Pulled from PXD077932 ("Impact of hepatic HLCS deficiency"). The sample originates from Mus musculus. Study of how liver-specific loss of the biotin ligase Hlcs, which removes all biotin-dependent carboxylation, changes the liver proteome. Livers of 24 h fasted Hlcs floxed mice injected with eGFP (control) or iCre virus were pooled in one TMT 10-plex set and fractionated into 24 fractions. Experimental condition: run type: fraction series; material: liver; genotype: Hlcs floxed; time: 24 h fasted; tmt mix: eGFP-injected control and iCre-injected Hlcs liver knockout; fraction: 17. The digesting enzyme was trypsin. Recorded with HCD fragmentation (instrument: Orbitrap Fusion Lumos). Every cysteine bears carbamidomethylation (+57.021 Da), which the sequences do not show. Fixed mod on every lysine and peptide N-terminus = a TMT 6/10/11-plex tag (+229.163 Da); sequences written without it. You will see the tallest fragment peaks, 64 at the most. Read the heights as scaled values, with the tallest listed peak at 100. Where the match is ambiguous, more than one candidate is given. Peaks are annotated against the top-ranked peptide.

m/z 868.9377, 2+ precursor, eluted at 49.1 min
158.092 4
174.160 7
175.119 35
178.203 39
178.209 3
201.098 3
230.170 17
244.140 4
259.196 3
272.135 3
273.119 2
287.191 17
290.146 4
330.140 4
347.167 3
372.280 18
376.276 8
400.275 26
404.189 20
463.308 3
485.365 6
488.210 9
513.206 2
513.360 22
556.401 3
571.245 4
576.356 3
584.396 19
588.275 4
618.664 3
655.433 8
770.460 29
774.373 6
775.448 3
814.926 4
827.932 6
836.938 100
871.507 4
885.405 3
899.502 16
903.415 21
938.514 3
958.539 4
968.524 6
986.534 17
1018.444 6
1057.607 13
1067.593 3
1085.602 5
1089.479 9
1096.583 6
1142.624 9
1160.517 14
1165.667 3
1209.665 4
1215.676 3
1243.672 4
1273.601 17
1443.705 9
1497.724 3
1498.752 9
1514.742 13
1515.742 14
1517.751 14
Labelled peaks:
y1 +R: 175.119
y2 +N(deam): 290.146
y3 +G: 347.167
b1 +G: 287.191
b2 +I: 400.275
b3 +L: 513.360
b4 +A: 584.396
b5 +A: 655.433
b6 +D: 770.460
b7 +E: 899.502
b8 +S: 986.534
b9 +V: 1085.602
b10 +G: 1142.624
b11 +T: 1243.672
y1-NH3: 158.092
y2-H2O: 272.135
y2-NH3: 273.119
y3-NH3: 330.140
y6-CH4SO: 588.275
y8-CH4SO: 774.373
y9-CH4SO: 903.415
y10-CH4SO: 1018.444
y11-CH4SO: 1089.479
y12-CH4SO: 1160.517
y13-CH4SO: 1273.601
b8-H2O: 968.524
b9-H2O: 1067.593
b14-CH4SO: 1498.752
a1: 259.196
a2: 372.280
a3: 485.365
a4: 556.401
a7: 871.507
a8: 958.539
a9: 1057.607
a11: 1215.676
prec-CH4SO 2+: 836.938
intact tag: 230.170
Best candidate: GILAADESVGTM(ox)GN(deam)R, 0.95
Mods: oxidation on M12 and deamidation on N14
Elemental formula: C68[13C]4H122N19[15N]O27S
Theoretical neutral mass: 1735.8614 Da
Precursor mass error: -0.3 ppm
Explained intensity: 72%
Cleavages seen: 14 of 14
Residues whose order the peaks leave open: none